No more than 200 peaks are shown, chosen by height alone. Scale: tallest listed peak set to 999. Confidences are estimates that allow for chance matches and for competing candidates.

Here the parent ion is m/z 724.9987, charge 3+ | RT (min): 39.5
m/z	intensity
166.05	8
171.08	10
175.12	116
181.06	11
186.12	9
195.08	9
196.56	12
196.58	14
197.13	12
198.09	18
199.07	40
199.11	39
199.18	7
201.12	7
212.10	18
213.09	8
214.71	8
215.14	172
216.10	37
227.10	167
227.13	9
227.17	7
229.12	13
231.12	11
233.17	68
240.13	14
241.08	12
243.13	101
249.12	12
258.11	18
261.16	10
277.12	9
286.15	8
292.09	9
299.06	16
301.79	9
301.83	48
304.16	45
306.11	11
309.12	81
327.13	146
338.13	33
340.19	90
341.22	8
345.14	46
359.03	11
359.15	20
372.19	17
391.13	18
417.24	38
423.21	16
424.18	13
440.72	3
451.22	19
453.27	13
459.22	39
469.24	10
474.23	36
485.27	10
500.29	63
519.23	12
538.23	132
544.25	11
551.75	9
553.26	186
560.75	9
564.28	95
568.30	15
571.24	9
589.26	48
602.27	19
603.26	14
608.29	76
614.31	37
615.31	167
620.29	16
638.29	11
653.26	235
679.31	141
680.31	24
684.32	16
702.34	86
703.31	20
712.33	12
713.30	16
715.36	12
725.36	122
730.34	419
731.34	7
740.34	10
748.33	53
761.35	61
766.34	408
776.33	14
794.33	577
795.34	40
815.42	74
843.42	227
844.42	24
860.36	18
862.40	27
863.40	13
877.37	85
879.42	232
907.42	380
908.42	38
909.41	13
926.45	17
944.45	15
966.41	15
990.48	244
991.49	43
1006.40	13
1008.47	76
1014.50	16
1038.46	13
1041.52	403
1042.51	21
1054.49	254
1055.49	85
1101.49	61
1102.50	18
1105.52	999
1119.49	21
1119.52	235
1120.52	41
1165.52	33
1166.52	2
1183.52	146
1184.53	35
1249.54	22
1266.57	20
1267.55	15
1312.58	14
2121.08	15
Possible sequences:
* LEKNEM[+15.9949]TQEFIDDM[+15.9949]IER (confidence 99%)
Modified residues: oxidation on M6 and oxidation on M14 | Formula: C90H145N23O35S2 | Calculated mass: 2171.9715 Da | Mass error: +1.3 ppm | Share of listed intensity explained: 43% | Backbone bonds with an ion: 14 of 16 | Organism: Sordaria macrospora | Observed mass: 2171.974 Da
Annotated peaks:
| m/z | ion |
|---|---|
| 175.12 | y1 |
| 215.14 | a2 |
| 243.13 | b2 |
| 286.15 | y2-H2O |
| 304.16 | y2 |
| 359.15 | int. TQE |
| 372.19 | int. EKN |
| 391.13 | int. NEM[+15.9949] |
| 417.24 | y3 |
| 485.27 | b4 |
| 500.29 | y4-CH4SO |
| 519.23 | y8-NH3²⁺ |
| 551.75 | b9-NH3²⁺ |
| 564.28 | y4 |
| 614.31 | b5 |
| 615.31 | y5-CH4SO |
| 679.31 | y5 |
| 680.31 | y5 13C |
| 730.34 | y6-CH4SO |
| 731.34 | y6-CH4SO 13C |
| 761.35 | b6 |
| 776.33 | y6-H2O |
| 794.33 | y6 |
| 795.34 | y6 13C |
| 843.42 | y7-CH4SO |
| 844.42 | y7-CH4SO 13C |
| 862.40 | b7 |
| 863.40 | b7 13C |
| 907.42 | y7 |
| 908.42 | y7 13C |
| 926.45 | b8-CH4SO |
| 990.48 | y8-CH4SO |
| 991.49 | y8-CH4SO 13C |
| 1054.49 | y8 |
| 1055.49 | b9-CH4SO |
| 1101.49 | b9-H2O |
| 1102.50 | b9-H2O 13C |
| 1119.49 | b9 |
| 1165.52 | y9-H2O |
| 1166.52 | y9-H2O 13C |
| 1183.52 | y9 |
| 1184.53 | y9 13C |
| 1249.54 | b10-NH3 |
| 1266.57 | b10 |
Likely interfering peptide: ESQPEIIDSM[+15.9949]ER, 2+, precursor 725.33. Ions: b3 345.14, y4 538.23, y5 653.26, b6 684.32, y6 766.34, y7 879.42, y9 1105.52

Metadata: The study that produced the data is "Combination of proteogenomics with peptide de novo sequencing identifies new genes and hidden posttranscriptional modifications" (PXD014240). Sample source (organism): Sordaria macrospora. Enzyme: trypsin.